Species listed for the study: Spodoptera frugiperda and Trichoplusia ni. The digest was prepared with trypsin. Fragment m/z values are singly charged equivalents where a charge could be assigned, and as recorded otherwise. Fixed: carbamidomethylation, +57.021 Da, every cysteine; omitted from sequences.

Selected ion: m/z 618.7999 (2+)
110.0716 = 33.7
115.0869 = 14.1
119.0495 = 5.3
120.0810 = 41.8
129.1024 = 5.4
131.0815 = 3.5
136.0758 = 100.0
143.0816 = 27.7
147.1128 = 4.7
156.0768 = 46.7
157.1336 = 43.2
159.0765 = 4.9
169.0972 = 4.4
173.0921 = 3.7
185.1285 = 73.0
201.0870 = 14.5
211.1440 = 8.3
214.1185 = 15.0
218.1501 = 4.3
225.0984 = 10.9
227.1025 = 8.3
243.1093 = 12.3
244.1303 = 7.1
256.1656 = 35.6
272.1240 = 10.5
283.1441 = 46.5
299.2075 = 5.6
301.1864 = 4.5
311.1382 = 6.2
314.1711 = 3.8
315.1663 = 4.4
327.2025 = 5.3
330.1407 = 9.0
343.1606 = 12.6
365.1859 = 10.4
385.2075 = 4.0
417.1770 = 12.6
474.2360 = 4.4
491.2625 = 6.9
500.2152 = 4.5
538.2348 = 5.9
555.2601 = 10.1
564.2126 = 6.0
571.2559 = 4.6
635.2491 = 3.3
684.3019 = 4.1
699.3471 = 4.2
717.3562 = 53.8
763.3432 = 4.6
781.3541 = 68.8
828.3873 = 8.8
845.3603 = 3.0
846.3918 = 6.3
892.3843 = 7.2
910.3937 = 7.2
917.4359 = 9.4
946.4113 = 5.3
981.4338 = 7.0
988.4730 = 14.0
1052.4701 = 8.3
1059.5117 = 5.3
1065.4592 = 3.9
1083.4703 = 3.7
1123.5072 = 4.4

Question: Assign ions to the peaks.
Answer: 185.1285 b2, 781.3541 y6, 717.3562 y6-CH4SO, 157.1336 a2, 256.1656 b3, 214.1185 int. AAA, 988.4730 y9-CH4SO, 343.1606 int. AAAE, 417.1770 int. PEW[Trp->Kynurenin], 272.1240 int. AAE, 365.1859 y3, 555.2601 y4, 917.4359 y8-CH4SO, 1052.4701 y9, 910.3937 y7, 892.3843 y7-H2O, 981.4338 y8, 491.2625 y4-CH4SO, 564.2126 int. PEW[Trp->Kynurenin]M[Oxidation], 538.2348 y4-NH3, 299.2075 a4, 129.1024 y1-H2O, 327.2025 b4, 1059.5117 y10-CH4SO, 147.1128 y1, 763.3432 y6-H2O, 301.1864 y3-CH4SO, 1123.5072 y10, 218.1501 y2, 684.3019 y5, 635.2491 int. PEW[Trp->Kynurenin]M[Oxidation]A

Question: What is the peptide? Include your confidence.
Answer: IAAAEPEW[Trp->Kynurenin]M[Oxidation]AK (90%)

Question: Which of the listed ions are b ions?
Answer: b2, b3 and b4.

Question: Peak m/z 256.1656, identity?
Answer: The peak at m/z 256.1656 is assigned to b3, which represents the first 3 residues (IAA), charge 1+.